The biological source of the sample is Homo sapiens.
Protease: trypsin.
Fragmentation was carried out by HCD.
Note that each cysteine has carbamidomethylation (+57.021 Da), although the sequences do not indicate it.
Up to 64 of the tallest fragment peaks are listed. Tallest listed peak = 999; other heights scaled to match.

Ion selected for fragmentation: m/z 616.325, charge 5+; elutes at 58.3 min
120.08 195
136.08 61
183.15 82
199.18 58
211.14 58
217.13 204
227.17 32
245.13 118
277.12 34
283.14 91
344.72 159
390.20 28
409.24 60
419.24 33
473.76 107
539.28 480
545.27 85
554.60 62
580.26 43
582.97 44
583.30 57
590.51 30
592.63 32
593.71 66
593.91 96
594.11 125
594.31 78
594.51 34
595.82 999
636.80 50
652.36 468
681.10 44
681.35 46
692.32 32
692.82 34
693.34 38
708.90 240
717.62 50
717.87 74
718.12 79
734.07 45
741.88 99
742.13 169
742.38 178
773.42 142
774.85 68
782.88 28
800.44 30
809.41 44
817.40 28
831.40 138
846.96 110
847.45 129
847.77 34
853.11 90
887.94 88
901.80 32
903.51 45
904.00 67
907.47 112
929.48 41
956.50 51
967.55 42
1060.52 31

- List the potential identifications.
  LPFYNQDHEKLFELILMEEIRFPR, very strong

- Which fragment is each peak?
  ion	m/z
immonium F	120.08
immonium Y	136.08
a_2	183.15
internal-LI-CO	199.18
b_2	211.14
internal-PF-CO	217.13
internal-LI	227.17
internal-PF	245.13
internal-FE	277.12
y_5(2+)	344.72
internal-LFE	390.20
y_6(2+)	409.24
y_3	419.24
y_7(2+)	473.76
y_8(2+)	539.28
b_13(3+)	554.60
y_23(5+)	593.71
y_23(5+) iso1	593.91
y_23(5+) iso2	594.11
y_23(5+) iso3	594.31
y_9(2+)	595.82
b_10(2+)	636.80
y_10(2+)	652.36
y_11(2+)	708.90
y_17(3+)	734.07
y_12(2+)	773.42
y_6-NH3	800.44
b_13(2+)	831.40
y_13(2+)	846.96
y_20(3+)	853.11
b_14(2+)	887.94
y_14(2+)	903.51
y_21(3+)	907.47
y_7-NH3	929.48
y_22(3+)	956.50
y_15(2+)	967.55
y_8-NH3	1060.52